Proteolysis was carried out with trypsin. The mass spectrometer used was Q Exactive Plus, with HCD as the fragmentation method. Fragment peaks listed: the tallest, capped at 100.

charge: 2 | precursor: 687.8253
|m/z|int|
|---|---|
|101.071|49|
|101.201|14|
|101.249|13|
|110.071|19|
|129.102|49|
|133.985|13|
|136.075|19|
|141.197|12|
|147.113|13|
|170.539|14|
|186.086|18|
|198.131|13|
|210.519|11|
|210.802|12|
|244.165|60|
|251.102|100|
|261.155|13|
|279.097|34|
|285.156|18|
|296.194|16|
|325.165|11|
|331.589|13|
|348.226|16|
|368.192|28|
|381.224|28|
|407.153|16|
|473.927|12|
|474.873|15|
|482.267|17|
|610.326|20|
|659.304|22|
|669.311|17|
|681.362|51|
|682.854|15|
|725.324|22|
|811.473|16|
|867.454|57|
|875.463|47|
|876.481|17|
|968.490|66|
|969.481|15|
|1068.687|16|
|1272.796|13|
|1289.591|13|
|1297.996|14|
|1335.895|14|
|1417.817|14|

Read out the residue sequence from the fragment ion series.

For the precursor at m/z 687.8253 in charge state 2+, the neutral mass is 1373.636 Da.

y ions read from the C-terminal end; the starting point is water plus a proton (19.018):
y1 147.113: +128.095 = K
y2 244.165: +97.052 = P
y3 381.224: +137.059 = H
y4 482.267: +101.043 = T
y5 610.326: +128.059 = Q
y6 681.362: +71.036 = A
y7 867.454: +186.092 = W
y8 968.490: +101.036 = T
From the final y ion to the whole peptide (MH+): 406.15 = an unresolved gap

With a proton (1.007) as the starting point, the b ladder from the N-terminus reads:
b2 279.097: +278.090 = maybe D + Y, or F + M, or M + M(+15.99); order not shown
b3 407.153: +128.056 = Q

Partial sequence: [gap 278.090]QTWAQTHPK.

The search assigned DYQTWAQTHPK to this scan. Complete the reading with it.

DY accounts for the 278.090 gap (calc. 278.090).
Its calculated mass is 1373.636 Da, and the precursor gives 1373.636.

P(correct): 0.99
Fragment matches: 147.113 = y1; 244.165 = y2; 381.224 = y3; 482.267 = y4; 610.326 = y5; 681.362 = y6; 867.454 = y7; 968.490 = y8; 279.097 = b2; 407.153 = b3; 129.102 = y1-H2O; 251.102 = a2; 101.071 = immonium Q; 110.071 = immonium H; 136.075 = immonium Y